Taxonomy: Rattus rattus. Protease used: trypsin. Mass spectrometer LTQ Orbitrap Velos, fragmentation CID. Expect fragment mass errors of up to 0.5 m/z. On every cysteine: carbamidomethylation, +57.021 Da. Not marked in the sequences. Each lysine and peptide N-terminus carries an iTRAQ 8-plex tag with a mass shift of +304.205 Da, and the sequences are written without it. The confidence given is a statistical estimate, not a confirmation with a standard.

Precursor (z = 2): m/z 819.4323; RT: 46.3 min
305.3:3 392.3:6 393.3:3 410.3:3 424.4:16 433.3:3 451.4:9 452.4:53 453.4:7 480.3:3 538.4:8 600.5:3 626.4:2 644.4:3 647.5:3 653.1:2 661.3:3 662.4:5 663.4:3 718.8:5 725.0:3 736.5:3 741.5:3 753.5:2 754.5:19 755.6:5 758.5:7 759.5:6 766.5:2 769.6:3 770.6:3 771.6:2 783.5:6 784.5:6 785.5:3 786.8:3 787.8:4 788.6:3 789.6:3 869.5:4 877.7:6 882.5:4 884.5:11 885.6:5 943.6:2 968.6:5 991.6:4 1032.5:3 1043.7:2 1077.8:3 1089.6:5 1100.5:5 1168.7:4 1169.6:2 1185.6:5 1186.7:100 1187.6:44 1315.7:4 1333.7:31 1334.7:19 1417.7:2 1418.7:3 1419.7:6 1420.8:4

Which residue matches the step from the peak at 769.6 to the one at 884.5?
The gap comes to 114.9. The residue that fits is aspartate (D), residue mass 115.0.

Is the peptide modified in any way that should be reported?
None to report.

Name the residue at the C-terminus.
K, that is, lysine.

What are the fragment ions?
ion	m/z
y1	451.4
y2	538.4
y4	754.5
y5	869.5
y6	1032.5
y7	1089.6
y8	1186.7
b1	452.4
b4	769.6
b5	884.5
b7	1100.5
y1-H2O	433.3
y4-H2O	736.5
y8-H2O	1168.7
a1	424.4
a4	741.5
b1 isotope	453.4
y4 isotope	755.6
b5 isotope	885.6

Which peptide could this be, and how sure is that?
FPGYDSESK
ID confidence: near certain, 99%
Not ruled out: none

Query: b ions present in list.
b1, b4, b5 and b7.

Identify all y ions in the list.
y1, y2, y4, y5, y6, y7 and y8.

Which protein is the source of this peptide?
Large ribosomal subunit protein uL18 (Rpl5, P09895, Rattus norvegicus), residues 180 to 188.

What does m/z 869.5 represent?
For m/z 869.5, the assignment is y5: the last 5 residues (DSESK), charge 1+.